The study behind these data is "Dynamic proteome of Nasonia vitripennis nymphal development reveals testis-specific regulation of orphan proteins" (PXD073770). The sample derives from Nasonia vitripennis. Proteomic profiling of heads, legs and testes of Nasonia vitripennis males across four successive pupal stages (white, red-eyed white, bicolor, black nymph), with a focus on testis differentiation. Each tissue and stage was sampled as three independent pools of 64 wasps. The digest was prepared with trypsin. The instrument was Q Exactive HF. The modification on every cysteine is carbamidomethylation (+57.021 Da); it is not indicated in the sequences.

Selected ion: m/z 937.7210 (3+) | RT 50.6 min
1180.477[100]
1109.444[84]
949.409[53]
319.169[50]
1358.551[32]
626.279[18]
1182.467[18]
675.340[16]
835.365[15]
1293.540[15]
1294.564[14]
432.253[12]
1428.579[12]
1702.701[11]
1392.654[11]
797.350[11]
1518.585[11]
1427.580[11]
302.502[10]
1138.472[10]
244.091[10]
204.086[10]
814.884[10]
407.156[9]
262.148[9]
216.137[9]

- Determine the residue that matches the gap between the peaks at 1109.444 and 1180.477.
  The match is alanine (A): gap 71.033, residue mass 71.037.

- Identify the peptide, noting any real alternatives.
  1) ENYYARPEDGYCIACNCNEIGSR (prob. 99%)

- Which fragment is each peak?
  244.091  b2
262.148  y2
319.169  y3
407.156  b3
432.253  y4
675.340  y6
797.350  b6
835.365  y7
949.409  y8
1109.444  y9
1138.472  b9
1180.477  y10
1358.551  b11
1518.585  b12
1702.701  b14

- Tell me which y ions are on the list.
  y2, y3, y4, y6, y7, y8, y9 and y10.

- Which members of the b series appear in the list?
  b2, b3, b6, b9, b11, b12 and b14.